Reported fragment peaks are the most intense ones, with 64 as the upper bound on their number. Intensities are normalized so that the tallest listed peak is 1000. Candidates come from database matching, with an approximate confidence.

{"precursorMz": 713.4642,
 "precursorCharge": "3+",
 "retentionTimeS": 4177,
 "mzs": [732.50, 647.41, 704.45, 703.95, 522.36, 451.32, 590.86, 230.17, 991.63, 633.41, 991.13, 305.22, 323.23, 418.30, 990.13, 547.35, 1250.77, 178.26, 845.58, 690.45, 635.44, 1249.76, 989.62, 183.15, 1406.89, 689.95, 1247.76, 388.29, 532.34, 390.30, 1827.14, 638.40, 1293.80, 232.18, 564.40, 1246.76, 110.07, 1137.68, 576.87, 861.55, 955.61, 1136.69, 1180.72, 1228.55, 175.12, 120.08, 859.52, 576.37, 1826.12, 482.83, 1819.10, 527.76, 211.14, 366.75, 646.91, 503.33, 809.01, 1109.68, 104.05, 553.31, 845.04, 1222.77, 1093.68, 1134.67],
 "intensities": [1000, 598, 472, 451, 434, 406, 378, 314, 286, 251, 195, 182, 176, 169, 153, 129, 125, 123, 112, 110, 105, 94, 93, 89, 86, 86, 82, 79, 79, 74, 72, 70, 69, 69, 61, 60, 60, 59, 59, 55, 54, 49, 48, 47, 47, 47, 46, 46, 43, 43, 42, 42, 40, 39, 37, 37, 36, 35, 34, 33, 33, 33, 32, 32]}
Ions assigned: y4 = 732.50 | b6++ = 647.41 | b7++ isotope = 704.45 | b7++ = 703.95 | y2 = 522.36 | y1 = 451.32 | b5++ = 590.86 | whole tag = 305.22 | b1 = 418.30 | b4++ = 547.35 | y5 = 845.58 | y3 = 635.44 | int(LP-CO) = 183.15 | b7 = 1406.89 | b2 = 532.34 | a1 = 390.30 | b6-H2O++ = 638.40 | b6 = 1293.80 | b5 = 1180.72 | b3++ = 482.83 | int(LP) = 211.14 | y4++ = 366.75 | b9++ = 809.01 | b4 = 1093.68
Rank 1: [+304.2071]-INK[+304.2071]ESLLPIAK[+304.2071]
Certainty: almost certain, 99%
Could also be: none in contention
Elemental formula: C80[13C]21H175N17[15N]6O25; Explained intensity: 60%; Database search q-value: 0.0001; Protein: UTP--glucose-1-phosphate uridylyltransferase (Ugp2, Q91ZJ5); Species: Mus musculus; Neutral mass: 2137.371 Da

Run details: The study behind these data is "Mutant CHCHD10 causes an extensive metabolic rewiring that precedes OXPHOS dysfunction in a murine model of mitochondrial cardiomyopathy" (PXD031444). The sample is from Mus musculus. Conditions of this sample: material: heart. The digestion used trypsin. Instrument: Orbitrap Fusion Lumos, HCD.